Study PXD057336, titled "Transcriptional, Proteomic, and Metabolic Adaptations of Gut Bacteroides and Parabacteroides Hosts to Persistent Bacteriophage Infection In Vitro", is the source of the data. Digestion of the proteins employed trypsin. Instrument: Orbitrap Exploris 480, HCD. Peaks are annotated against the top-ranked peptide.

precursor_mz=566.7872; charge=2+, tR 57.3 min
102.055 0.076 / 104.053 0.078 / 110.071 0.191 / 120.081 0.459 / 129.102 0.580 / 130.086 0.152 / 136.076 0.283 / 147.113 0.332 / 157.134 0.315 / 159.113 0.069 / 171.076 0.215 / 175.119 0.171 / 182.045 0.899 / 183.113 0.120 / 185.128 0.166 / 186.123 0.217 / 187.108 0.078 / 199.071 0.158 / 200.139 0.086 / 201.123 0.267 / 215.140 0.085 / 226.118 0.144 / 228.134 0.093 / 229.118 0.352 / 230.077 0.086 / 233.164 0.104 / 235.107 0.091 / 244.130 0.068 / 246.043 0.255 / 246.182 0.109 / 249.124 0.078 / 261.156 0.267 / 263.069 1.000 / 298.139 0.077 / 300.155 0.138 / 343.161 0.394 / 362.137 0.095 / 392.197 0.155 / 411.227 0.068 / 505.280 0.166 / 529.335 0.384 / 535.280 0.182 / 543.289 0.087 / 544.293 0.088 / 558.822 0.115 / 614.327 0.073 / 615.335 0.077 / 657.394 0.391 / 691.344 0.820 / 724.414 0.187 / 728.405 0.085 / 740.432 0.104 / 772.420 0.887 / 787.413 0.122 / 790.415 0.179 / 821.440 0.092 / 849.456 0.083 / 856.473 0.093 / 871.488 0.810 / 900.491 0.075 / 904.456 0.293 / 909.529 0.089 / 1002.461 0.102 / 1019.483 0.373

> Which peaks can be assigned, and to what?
{"y1 +K": 147.113, "y2 +N": 261.156, "y3 +M": 392.197, "y4 +L": 505.280, "y6 +GE": 691.344, "y7 +V": 790.415, "y8 +N": 904.456, "y9 +D": 1019.483, "b2 +ID": 229.118, "b3 +N": 343.161, "y1-H2O": 129.102, "y1-NH3": 130.086, "y2-NH3": 244.130, "y9-NH3": 1002.461, "a2": 201.123, "internal GEL": 300.155, "immonium E": 102.055, "immonium M": 104.053}

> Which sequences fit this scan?
IDNVGELMNK
ID confidence: 99%
Probable second peptide in the scan: DM[Oxidation]VDGAPSVVK, charge 2, m/z 567.28; its peaks: y2 246.182, b2 263.069, b3 362.137, y5 529.335, y7 657.394, y8 772.420, y9 871.488